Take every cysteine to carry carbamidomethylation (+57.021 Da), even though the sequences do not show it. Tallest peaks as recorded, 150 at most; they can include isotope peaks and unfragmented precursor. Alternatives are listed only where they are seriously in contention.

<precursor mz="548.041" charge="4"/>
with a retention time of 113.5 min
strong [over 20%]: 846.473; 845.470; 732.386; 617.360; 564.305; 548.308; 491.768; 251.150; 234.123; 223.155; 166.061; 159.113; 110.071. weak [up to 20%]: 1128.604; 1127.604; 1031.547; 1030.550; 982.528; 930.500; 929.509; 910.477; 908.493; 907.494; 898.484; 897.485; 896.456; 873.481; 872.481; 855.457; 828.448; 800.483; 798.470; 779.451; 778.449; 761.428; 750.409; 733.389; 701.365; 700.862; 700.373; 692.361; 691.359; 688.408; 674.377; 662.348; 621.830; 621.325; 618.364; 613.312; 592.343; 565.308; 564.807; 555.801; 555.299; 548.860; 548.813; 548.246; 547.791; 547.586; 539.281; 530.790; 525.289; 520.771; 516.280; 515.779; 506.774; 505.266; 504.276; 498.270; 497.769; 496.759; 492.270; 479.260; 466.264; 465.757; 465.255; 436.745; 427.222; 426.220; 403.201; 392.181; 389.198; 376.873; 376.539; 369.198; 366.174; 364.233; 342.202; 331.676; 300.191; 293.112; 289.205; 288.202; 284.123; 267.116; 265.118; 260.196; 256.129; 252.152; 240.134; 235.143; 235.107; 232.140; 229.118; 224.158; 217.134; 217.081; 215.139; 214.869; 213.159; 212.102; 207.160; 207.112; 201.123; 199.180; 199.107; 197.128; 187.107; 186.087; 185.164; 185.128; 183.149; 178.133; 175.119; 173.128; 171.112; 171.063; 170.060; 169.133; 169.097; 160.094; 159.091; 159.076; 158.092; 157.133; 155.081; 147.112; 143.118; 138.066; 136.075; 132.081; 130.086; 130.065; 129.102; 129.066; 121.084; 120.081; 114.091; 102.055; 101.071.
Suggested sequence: SVLVEYVSANPTGPLHVGHGR [99%]
Modified residues: none; Calculated mass: 2188.1389 Da; Explained intensity: 23%; Cleavages seen: 14 of 20; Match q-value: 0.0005; Neutral mass: 2188.135 Da; Order taken from the database: S1-V2, V4-Y6, V7-A9, P14-L15
Interpreted peaks: y(1) = 175.119 | y(2) = 232.140 | y(3) = 369.198 | y(4) = 426.220 | y(5) = 525.289 | y(6) = 662.348 | y(6)^2 = 331.676 | y(8) = 872.481 | y(8)^2 = 436.745 | y(9) = 929.509 | y(9)^2 = 465.255 | y(10) = 1030.550 | y(10)^2 = 515.779 | y(11) = 1127.604 | y(11)^2 = 564.305 | y(11)^3 = 376.539 | y(12)^2 = 621.325 | b(2) = 187.107 | b(3) = 300.191 | b(6) = 691.359 | y(1)-NH3 = 158.092 | y(8)-NH3 = 855.457 | y(10)-H2O^2 = 506.774 | y(11)-H2O^2 = 555.299 | b(2)-H2O = 169.097 | a(2) = 159.113 | internal-PTG = 256.129 | internal-LVE = 342.202 | internal-VEY = 392.181 | internal-PTGPL = 466.264 | internal-LVEY = 505.266 | immonium E = 102.055 | immonium H = 110.071 | immonium Y = 136.075 | y(11)^3 iso1 = 376.873 | y(4) iso1 = 427.222 | y(9)^2 iso1 = 465.757 | y(10)^2 iso1 = 516.280 | y(11)-H2O^2 iso1 = 555.801 | y(11)^2 iso1 = 564.807 | y(11)^2 iso2 = 565.308 | y(12)^2 iso1 = 621.830 | b(6) iso1 = 692.361 | y(8) iso1 = 873.481 | y(10) iso1 = 1031.547 | y(11) iso1 = 1128.604

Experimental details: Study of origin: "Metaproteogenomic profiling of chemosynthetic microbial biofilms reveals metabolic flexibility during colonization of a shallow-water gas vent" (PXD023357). Digestion was done with trypsin.